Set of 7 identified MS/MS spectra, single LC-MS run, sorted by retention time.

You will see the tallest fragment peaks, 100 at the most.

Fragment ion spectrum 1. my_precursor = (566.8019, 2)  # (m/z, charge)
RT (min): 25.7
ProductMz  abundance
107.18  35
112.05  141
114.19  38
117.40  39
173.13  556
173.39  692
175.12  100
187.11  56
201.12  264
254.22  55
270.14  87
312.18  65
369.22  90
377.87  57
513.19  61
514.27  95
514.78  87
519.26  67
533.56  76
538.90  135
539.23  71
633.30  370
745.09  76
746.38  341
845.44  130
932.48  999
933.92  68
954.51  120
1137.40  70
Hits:
1. TVSVINGATDR, probability 0.99
Formula: C46H81N15O18; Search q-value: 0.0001
Ion assignments: 173.13 is a2; 175.12 is y1; 187.11 is VS internal; 201.12 is b2; 270.14 is b3-H2O; 369.22 is b4-H2O; 519.26 is y5; 633.30 is y6; 746.38 is y7; 845.44 is y8; 932.48 is y9

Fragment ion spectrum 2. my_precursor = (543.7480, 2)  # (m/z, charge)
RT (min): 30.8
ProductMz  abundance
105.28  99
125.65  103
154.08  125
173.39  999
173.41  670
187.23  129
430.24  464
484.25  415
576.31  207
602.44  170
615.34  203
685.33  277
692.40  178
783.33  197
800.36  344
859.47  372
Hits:
1. (+42.01)-MLDNSPPDR, probability 0.90
Formula: C44H71N13O17S; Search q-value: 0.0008
Ion assignments: 484.25 is y4; 685.33 is y6; 783.33 is y7-NH3; 800.36 is y7

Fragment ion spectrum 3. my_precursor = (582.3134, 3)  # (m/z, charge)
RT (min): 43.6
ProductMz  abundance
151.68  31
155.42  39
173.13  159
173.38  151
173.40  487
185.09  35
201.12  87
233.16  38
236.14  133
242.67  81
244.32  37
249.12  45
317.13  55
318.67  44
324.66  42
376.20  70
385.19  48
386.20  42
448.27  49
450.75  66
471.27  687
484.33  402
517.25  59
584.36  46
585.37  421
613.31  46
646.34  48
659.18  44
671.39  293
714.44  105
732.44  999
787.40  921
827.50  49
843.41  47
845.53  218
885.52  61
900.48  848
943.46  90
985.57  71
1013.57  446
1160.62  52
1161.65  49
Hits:
1. SINAMLTETISIPGAAR, probability 0.90
Formula: C74H129N21O25S; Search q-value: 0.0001
Ion assignments: 173.13 is a2; 201.12 is b2; 236.14 is y5++; 317.13 is NAM internal; 386.20 is b4; 471.27 is y5; 517.25 is b5; 584.36 is y6; 671.39 is y7; 885.52 is y9; 943.46 is b9-H2O

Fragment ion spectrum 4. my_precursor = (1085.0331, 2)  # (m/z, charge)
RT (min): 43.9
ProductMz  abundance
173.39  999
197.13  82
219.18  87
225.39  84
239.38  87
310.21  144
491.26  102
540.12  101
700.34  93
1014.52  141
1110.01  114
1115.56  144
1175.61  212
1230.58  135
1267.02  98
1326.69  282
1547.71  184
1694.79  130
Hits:
1. LTLFFDTTDTGSAVTTYTSK, probability 0.90
Formula: C97H149N21O35; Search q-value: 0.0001
Ion assignments: 197.13 is b2-H2O; 310.21 is b3-H2O; 700.34 is y6; 1014.52 is y10; 1115.56 is y11; 1230.58 is y12; 1547.71 is y15; 1694.79 is y16

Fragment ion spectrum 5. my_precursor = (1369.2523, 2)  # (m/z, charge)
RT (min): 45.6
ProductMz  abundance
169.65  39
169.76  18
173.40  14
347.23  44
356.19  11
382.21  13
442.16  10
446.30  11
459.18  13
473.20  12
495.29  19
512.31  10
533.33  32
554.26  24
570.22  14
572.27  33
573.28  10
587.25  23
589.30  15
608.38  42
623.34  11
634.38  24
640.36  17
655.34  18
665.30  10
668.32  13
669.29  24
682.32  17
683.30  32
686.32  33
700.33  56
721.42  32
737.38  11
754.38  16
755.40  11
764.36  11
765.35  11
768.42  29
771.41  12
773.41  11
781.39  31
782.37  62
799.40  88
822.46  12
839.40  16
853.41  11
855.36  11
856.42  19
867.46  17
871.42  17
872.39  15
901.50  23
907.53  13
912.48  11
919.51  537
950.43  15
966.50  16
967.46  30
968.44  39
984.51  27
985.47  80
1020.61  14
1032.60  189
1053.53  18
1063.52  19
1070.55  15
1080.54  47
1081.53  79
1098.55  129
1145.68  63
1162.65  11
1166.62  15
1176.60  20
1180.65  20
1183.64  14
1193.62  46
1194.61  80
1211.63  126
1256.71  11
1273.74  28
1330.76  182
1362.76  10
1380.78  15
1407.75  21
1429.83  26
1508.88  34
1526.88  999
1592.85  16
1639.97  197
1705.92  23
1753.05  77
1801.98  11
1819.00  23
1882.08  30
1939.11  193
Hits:
1. INSEGAQVGELLPVGQILPTSTSVSLK, probability 0.99
Formula: C120H205N31O41; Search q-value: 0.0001
Ion assignments: 347.23 is y3; 356.19 is GAQV internal; 382.21 is PVGQ internal; 446.30 is y4; 495.29 is PVGQI internal; 533.33 is y5; 554.26 is b6-H2O; 572.27 is b6; 608.38 is PVGQIL internal; 634.38 is y6; 682.32 is b7-H2O; 683.30 is b7-NH3; 700.33 is b7; 771.41 is a8; 781.39 is b8-H2O; 782.37 is b8-NH3; 799.40 is b8; 822.46 is y8; 839.40 is b9-NH3; 856.42 is b9; 901.50 is y9-H2O; 919.51 is y9; 967.46 is b10-H2O; 968.44 is b10-NH3; 985.47 is b10; 1032.60 is y10; 1070.55 is a11; 1080.54 is b11-H2O; 1081.53 is b11-NH3; 1098.55 is b11; 1145.68 is y11; 1183.64 is a12; 1193.62 is b12-H2O; 1194.61 is b12-NH3; 1211.63 is b12; 1256.71 is y12-NH3; 1273.74 is y12; 1330.76 is y13; 1407.75 is b14; 1429.83 is y14; 1508.88 is y15-H2O; 1526.88 is y15; 1592.85 is b16; 1639.97 is y16; 1705.92 is b17; 1753.05 is y17; 1801.98 is b18-NH3; 1819.00 is b18; 1882.08 is y18; 1939.11 is y19

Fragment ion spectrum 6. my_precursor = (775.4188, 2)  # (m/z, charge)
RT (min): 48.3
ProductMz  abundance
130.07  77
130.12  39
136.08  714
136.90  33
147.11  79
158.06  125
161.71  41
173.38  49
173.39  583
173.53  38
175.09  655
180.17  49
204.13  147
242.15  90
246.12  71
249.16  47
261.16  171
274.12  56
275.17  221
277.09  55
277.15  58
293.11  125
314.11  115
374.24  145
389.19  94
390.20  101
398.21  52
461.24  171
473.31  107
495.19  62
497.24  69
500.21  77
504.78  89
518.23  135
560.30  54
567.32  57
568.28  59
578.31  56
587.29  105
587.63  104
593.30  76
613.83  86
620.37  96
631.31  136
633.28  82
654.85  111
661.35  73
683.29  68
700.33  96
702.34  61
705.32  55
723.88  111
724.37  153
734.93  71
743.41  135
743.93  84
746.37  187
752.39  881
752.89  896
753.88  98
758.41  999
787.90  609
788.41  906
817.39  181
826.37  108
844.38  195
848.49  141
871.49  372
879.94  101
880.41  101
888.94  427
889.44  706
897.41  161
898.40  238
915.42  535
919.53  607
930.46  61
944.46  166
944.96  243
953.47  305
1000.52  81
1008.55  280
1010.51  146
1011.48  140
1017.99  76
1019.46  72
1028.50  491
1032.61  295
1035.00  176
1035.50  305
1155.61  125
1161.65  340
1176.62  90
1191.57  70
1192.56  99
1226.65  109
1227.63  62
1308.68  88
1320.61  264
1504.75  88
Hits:
1. AGLM(+15.99)EIADIFVINK, probability 0.90
Formula: C70H116N16O21S; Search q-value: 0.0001
Ion assignments: 147.11 is y1; 242.15 is b3; 261.16 is y2; 374.24 is y3; 389.19 is b4; 473.31 is y4; 500.21 is b5-H2O; 518.23 is b5; 620.37 is y5; 631.31 is b6; 654.85 is y11++; 848.49 is y7; 919.53 is y8; 930.46 is b9; 1032.61 is y9; 1161.65 is y10; 1308.68 is y11

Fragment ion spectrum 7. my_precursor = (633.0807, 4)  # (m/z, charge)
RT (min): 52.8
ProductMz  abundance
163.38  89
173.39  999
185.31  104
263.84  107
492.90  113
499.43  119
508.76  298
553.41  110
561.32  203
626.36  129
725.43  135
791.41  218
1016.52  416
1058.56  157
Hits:
1. VLDGAVAVFDAVAGVEPQTETVWR, probability 0.90
Formula: C114H177N29O36; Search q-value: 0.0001
Ion assignments: 508.76 is y8++; 561.32 is y4; 626.36 is b7; 725.43 is b8; 791.41 is y6; 1016.52 is y8; 1058.56 is b11

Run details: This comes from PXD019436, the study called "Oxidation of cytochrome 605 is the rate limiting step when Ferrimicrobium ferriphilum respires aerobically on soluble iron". Sampled organism(s): Ferrimicrobium acidiphilum DSM 19497. Sample details: run type: fraction series; strain: DSM 19497; material: cells; fraction: basic reverse phase fraction 02. Digestion enzyme: trypsin. MS/MS on Orbitrap Fusion, fragmentation by HCD.